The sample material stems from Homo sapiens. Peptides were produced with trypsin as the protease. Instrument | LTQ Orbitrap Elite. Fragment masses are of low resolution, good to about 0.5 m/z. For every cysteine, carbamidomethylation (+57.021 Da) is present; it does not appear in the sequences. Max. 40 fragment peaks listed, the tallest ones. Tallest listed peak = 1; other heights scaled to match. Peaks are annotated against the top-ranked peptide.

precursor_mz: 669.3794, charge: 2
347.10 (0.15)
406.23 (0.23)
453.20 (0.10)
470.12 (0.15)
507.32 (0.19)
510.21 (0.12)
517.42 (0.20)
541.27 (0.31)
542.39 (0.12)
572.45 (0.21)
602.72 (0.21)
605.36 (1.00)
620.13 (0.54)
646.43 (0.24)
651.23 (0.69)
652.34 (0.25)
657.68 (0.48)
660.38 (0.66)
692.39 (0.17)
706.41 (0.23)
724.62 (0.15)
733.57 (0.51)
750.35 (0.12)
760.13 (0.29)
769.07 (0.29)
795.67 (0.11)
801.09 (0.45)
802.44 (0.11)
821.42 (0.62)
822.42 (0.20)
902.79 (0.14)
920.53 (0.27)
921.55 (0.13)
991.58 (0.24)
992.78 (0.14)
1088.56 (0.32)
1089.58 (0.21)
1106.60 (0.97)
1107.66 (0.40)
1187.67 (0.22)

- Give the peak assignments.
  517.42 [b5] | 620.13 [y11++] | 646.43 [b6] | 660.38 [precursor-H2O++] | 692.39 [y6] | 821.42 [y7] | 822.42 [y7 isotope] | 920.53 [y8] | 921.55 [y8 isotope] | 991.58 [y9] | 992.78 [y9 isotope] | 1088.56 [b10] | 1106.60 [y10] | 1107.66 [y10 isotope] | 1187.67 [b11]

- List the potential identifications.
  VK[Label:2H(4)]DAVEQQGEVK[Label:2H(4)]
Match probability: 99%

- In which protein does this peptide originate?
  Cell growth-regulating nucleolar protein (LYAR, Q9NX58), residues 174 to 185.